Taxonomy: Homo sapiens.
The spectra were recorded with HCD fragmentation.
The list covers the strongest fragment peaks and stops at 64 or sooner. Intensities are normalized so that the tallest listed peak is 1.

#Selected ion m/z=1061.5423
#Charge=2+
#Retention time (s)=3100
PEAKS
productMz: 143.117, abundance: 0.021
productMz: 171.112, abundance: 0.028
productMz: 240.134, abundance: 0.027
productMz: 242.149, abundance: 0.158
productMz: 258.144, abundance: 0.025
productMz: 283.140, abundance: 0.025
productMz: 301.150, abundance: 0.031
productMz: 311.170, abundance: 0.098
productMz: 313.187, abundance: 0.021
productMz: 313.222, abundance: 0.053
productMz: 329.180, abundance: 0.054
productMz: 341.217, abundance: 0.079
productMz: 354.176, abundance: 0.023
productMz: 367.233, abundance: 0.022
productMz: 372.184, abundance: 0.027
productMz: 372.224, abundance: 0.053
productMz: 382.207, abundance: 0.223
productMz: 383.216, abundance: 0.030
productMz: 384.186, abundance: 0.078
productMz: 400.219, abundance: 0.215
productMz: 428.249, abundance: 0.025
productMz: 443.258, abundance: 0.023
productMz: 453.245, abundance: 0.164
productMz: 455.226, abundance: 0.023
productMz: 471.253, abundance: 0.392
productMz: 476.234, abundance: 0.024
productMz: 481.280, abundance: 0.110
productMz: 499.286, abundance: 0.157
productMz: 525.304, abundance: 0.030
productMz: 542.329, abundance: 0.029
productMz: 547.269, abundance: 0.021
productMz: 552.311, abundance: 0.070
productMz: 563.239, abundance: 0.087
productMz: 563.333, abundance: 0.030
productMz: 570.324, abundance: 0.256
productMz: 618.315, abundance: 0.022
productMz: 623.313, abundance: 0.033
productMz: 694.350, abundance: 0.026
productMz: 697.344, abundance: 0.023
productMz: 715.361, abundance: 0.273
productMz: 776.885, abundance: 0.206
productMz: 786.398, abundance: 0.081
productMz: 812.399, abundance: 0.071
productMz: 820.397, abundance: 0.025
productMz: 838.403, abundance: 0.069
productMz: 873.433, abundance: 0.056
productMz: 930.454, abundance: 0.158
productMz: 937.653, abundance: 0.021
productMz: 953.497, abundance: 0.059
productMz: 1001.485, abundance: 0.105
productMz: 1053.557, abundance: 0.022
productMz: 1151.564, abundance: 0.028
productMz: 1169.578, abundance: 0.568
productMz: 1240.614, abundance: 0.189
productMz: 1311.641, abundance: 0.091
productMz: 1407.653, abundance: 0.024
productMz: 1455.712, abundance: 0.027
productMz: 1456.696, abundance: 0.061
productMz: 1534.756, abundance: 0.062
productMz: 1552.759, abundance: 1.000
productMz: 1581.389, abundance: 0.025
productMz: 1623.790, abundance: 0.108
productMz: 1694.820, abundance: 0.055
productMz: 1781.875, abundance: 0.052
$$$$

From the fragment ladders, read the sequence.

Precursor m/z 1061.5423 at 2+ works out to 2121.070 Da neutral mass.

The y series goes from the C-terminus, and its starting value is water plus a proton (19.018):
y? 476.234: +457.216 = a gap, not read here
y? 547.269: +71.035 = A
y? 618.315: +71.046 = A
y? 715.361: +97.046 = P
y? 786.398: +71.037 = A
y? 873.433: +87.035 = S
y? 930.454: +57.021 = G
y? 1001.485: +71.031 = A
y? 1169.578: +168.093 = maybe A + P; order not shown
y? 1240.614: +71.036 = A
y? 1311.641: +71.027 = A
y? 1455.712: +144.071 = maybe G + S; order not shown
y? 1552.759: +97.047 = P
y? 1623.790: +71.031 = A
y? 1694.820: +71.030 = A
Step from the final y ion to the whole peptide (MH+): 427.26 = a gap, not read here

b ladder (N-terminus first), start = proton (1.007):
b2 171.112: +170.105 = maybe A + V, or G + L/I; order not shown
b3 242.149: +71.037 = A
b4 341.217: +99.068 = V
b5 428.249: +87.032 = S
b6 499.286: +71.037 = A
b7 570.324: +71.038 = A
b? 953.497: +383.173 = a gap, not read here

The steps fix <170.105>AVSAAP<144.071>AA<168.093>AGSAPAA<457.216>, where a mass stands for residues that they leave open.

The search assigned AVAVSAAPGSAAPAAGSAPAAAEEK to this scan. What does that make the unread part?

170.105: AV, 170.106 by calculation
144.071: GS, 144.053 by calculation
168.093: PA, 168.090 by calculation
457.216: AEEK, 457.217 by calculation
Peptide mass: 2121.070 Da (calculated).

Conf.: 99%
Labelled peaks: y4 at 476.234, y5 at 547.269, y6 at 618.315, y7 at 715.361, y8 at 786.398, y9 at 873.433, y10 at 930.454, y11 at 1001.485, y13 at 1169.578, y14 at 1240.614, y15 at 1311.641, y17 at 1455.712, y18 at 1552.759, y18^2+ at 776.885, y19 at 1623.790, y19^2+ at 812.399, y20 at 1694.820, y21 at 1781.875, b2 at 171.112, b3 at 242.149, b4 at 341.217, b5 at 428.249, b6 at 499.286, b7 at 570.324, b12 at 953.497, y2-18 at 258.144, y7-18 at 697.344, y13-18 at 1151.564, y18-18 at 1534.756, b6-18 at 481.280, b7-18 at 552.311, a2 at 143.117, a4 at 313.222, a7 at 542.329, int(AAP) at 240.134, int(AAPA) at 311.170, int(AVSA) at 329.180, int(PGSAA) at 384.186, int(PAAGSA) at 455.226